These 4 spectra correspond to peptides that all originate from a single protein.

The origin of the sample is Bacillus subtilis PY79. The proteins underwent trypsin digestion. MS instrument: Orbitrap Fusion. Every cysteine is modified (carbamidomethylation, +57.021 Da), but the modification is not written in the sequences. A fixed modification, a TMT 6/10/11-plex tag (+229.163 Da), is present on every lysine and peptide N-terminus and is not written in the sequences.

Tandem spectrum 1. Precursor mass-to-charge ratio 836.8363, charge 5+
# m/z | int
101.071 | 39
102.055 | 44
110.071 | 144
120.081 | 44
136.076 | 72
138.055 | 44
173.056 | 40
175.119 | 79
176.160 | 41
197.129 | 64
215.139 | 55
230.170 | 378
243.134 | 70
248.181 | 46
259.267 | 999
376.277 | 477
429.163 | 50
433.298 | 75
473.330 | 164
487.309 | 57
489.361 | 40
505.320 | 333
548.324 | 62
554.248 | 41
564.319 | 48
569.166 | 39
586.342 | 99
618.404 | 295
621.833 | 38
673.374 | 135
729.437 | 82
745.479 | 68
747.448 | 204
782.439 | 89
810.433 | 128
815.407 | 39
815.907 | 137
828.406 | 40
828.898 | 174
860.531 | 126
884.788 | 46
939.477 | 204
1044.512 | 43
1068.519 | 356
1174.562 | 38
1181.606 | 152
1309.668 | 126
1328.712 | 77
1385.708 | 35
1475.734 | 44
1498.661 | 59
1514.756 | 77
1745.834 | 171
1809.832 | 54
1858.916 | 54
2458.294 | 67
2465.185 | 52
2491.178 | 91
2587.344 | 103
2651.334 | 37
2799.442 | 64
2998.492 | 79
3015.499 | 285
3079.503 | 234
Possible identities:
1. LNESHEELQM[+15.9949]THDLLKEEPDTDLQLELEK: confident
Peak labels: 101.071 [immonium Q]; 102.055 [immonium E]; 110.071 [immonium H]; 215.139 [internal EL-CO]; 230.170 [cleaved tag]; 243.134 [internal EL]; 376.277 [y1]; 429.163 [internal PDTD]; 487.309 [y2-H2O]; 505.320 [y2]; 586.342 [b3]; 618.404 [y3]; 673.374 [b4]; 729.437 [y4-H2O]; 747.448 [y4]; 782.439 [a5]; 810.433 [b5]; 860.531 [y5]; 939.477 [b6]; 1068.519 [b7]; 1181.606 [b8]; 1309.668 [b9]; 1745.834 [b13-CH4SO]; 1809.832 [b13]; 1858.916 [b14-CH4SO]; 2458.294 [b17-CH4SO]; 2587.344 [b18-CH4SO]; 2651.334 [b18]; 2799.442 [b20-CH4SO]; 3015.499 [b22-CH4SO]; 3079.503 [b22]

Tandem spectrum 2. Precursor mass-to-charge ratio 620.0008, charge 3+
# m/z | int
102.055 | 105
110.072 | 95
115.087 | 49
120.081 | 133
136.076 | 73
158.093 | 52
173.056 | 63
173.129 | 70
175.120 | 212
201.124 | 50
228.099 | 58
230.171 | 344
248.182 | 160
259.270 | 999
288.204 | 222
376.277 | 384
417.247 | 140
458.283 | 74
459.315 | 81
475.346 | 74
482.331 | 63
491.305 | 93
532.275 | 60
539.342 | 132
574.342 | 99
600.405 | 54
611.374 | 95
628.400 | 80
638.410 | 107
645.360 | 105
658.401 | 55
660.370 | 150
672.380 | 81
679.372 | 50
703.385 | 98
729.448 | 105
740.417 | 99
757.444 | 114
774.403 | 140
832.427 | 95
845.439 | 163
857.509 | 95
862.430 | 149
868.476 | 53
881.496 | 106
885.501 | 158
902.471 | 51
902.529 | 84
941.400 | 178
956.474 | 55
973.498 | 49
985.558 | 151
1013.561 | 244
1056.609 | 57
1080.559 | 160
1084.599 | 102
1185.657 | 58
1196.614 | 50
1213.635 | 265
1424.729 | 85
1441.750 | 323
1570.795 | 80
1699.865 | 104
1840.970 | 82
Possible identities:
1. RIEEQQAELDEIR: confident
Peak labels: 102.055 [immonium E]; 158.093 [y1-NH3]; 175.120 [y1]; 230.171 [cleaved tag]; 288.204 [y2]; 417.247 [y3]; 482.331 [b2-NH3]; 532.275 [y4]; 600.405 [a3]; 611.374 [b3-NH3]; 628.400 [b3]; 645.360 [y5]; 729.448 [a4]; 740.417 [b4-NH3]; 757.444 [b4]; 774.403 [y6]; 845.439 [y7]; 857.509 [a5]; 868.476 [b5-NH3]; 885.501 [b5]; 956.474 [y8-NH3]; 973.498 [y8]; 1013.561 [b6]; 1056.609 [a7]; 1084.599 [b7]; 1196.614 [b8-NH3]; 1213.635 [b8]; 1424.729 [b10-NH3]; 1441.750 [b10]; 1570.795 [b11]

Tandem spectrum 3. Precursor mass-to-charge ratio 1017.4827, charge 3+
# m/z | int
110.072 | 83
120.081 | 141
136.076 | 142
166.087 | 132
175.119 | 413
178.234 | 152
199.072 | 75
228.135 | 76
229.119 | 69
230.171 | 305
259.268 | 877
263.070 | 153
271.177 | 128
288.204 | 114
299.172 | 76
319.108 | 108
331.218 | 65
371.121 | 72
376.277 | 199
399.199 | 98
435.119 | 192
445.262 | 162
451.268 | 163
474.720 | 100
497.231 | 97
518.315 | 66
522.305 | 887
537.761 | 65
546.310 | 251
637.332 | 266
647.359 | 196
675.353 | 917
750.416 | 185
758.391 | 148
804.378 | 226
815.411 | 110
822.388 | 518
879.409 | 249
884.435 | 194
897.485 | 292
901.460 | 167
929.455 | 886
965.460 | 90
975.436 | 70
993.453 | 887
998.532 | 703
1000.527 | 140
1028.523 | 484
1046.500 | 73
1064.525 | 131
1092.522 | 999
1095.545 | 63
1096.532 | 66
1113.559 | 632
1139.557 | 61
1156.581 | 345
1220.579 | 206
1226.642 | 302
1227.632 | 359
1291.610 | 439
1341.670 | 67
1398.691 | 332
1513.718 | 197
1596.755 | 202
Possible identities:
1. TNTEM[+15.9949]GNVQAVM[+15.9949]DGDIDTFIDAYLR: confident
Peak labels: 120.081 [immonium F]; 136.076 [immonium Y]; 175.119 [y1]; 228.135 [internal VQ]; 229.119 [internal DI]; 230.171 [cleaved tag]; 263.070 [internal M[+15.9949]D]; 271.177 [y2-NH3]; 288.204 [y2]; 299.172 [internal VQA]; 319.108 [internal M[+15.9949]GN]; 331.218 [b1]; 399.199 [internal GNVQ]; 435.119 [internal M[+15.9949]DGD]; 445.262 [b2]; 451.268 [y3]; 518.315 [a3]; 522.305 [y4]; 546.310 [b3]; 637.332 [y5]; 647.359 [a4]; 675.353 [b4]; 750.416 [y6]; 758.391 [b5-CH4SO]; 804.378 [b5-H2O]; 815.411 [b6-CH4SO]; 822.388 [b5]; 879.409 [b6]; 897.485 [y7]; 929.455 [b7-CH4SO]; 965.460 [a7]; 975.436 [b7-H2O]; 993.453 [b7]; 998.532 [y8]; 1028.523 [b8-CH4SO]; 1064.525 [a8]; 1092.522 [b8]; 1095.545 [y9-H2O]; 1096.532 [y9-NH3]; 1113.559 [y9]; 1156.581 [b9-CH4SO]; 1220.579 [b9]; 1226.642 [y10]; 1291.610 [b10]; 1341.670 [y11]; 1398.691 [y12]; 1513.718 [y13]; 1596.755 [y14-CH4SO]

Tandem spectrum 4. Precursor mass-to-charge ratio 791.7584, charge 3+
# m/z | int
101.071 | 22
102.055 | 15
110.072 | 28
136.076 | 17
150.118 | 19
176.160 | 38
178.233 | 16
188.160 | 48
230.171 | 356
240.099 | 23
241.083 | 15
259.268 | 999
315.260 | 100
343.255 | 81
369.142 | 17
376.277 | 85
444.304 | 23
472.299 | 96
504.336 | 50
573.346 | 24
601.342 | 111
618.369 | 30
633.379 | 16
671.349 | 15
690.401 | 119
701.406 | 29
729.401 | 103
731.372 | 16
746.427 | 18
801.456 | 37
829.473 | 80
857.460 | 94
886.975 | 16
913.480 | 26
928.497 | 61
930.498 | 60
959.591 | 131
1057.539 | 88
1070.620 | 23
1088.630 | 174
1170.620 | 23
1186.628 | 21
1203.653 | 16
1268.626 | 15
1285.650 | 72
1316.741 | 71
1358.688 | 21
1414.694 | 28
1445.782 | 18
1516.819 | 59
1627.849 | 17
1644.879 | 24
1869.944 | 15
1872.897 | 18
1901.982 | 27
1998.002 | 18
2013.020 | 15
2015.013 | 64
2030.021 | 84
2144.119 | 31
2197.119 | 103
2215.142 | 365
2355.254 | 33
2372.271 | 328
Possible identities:
1. IEEQQAELDEIRGEQK: confident
Peak labels: 101.071 [immonium Q]; 102.055 [immonium E]; 230.171 [cleaved tag]; 315.260 [a1]; 343.255 [b1]; 376.277 [y1]; 444.304 [a2]; 472.299 [b2]; 504.336 [y2]; 573.346 [a3]; 601.342 [b3]; 633.379 [y3]; 690.401 [y4]; 701.406 [a4]; 729.401 [b4]; 829.473 [y5-NH3]; 857.460 [b5]; 886.975 [y13²⁺]; 928.497 [b6]; 959.591 [y6]; 1057.539 [b7]; 1070.620 [y7-H2O]; 1088.630 [y7]; 1170.620 [b8]; 1186.628 [y8-NH3]; 1203.653 [y8]; 1268.626 [b9-NH3]; 1285.650 [b9]; 1316.741 [y9]; 1414.694 [b10]; 1445.782 [y10]; 1516.819 [y11]; 1627.849 [y12-NH3]; 1644.879 [y12]; 1869.944 [b14]; 1901.982 [y14]; 1998.002 [b15]; 2013.020 [y15-H2O]

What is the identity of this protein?
Peptide chain release factor 2 (prfB, P28367).

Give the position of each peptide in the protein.
LNESHEELQMTHDLLKEEPDTDLQLELEK (72-100), RIEEQQAELDEIR (298-310), IEEQQAELDEIRGEQK (299-314), TNTEMGNVQAVMDGDIDTFIDAYLR (338-362).

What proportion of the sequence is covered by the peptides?
71 of 366 residues (19%).